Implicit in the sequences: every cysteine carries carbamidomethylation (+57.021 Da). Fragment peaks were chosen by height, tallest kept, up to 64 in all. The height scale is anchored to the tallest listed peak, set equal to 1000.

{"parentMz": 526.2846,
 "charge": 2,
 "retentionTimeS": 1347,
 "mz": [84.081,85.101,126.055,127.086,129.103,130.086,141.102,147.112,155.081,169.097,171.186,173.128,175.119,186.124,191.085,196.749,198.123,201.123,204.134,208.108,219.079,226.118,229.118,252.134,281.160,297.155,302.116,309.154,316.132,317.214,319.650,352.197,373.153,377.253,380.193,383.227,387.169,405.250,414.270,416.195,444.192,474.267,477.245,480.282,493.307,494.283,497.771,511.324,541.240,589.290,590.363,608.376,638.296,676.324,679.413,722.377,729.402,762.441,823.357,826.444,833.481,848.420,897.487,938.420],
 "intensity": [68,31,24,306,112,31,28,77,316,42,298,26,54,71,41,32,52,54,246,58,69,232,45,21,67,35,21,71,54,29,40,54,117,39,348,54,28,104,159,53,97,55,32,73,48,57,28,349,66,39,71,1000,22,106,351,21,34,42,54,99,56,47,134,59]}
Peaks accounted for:
ion	m/z
imm(K-NH3)	84.081
a2	127.086
y1-H2O	129.103
y1-NH3	130.086
PA-CO internal	141.102
y1	147.112
b2	155.081
PA internal	169.097
y2-H2O	186.124
AM(ox)-CO internal	191.085
a3	198.123
y2	204.134
b3-H2O	208.108
AM(ox) internal	219.079
b3	226.118
b4-CH4SO	309.154
PAM(ox) internal	316.132
y3	317.214
b4	373.153
b5-CH4SO	380.193
PAM(ox)A internal	387.169
PPPI internal	405.250
y4	414.270
a5	416.195
b5	444.192
b6-CH4SO	477.245
parent-CH4SO²⁺	494.283
y10²⁺	497.771
y5	511.324
b6	541.240
y6	608.376
b7	638.296
y7	679.413
y8	826.444
y9-CH4SO	833.481
b9	848.420
y9	897.487
Peptide candidates:
- GPAM(ox)APPPIGK | 99%
PTMs: oxidation on M4 | Calculated mass: 1050.5532 Da | Cleavages seen: 10 of 10 | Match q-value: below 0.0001 | Order not fixed by the main ion series: none

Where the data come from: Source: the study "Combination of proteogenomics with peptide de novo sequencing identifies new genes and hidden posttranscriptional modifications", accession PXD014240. The origin of the sample is Sordaria macrospora. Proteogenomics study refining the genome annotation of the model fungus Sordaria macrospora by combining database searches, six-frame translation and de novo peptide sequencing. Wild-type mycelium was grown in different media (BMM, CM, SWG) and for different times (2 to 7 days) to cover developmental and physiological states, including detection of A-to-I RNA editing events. Recorded for this sample: strain: R19027 (wild type); genotype: wild type; genome: PRJNA391581; material: mycelium; time: 7 days; medium: BMM liquid medium; method: trypsin digestion, pH 8. enzyme=trypsin.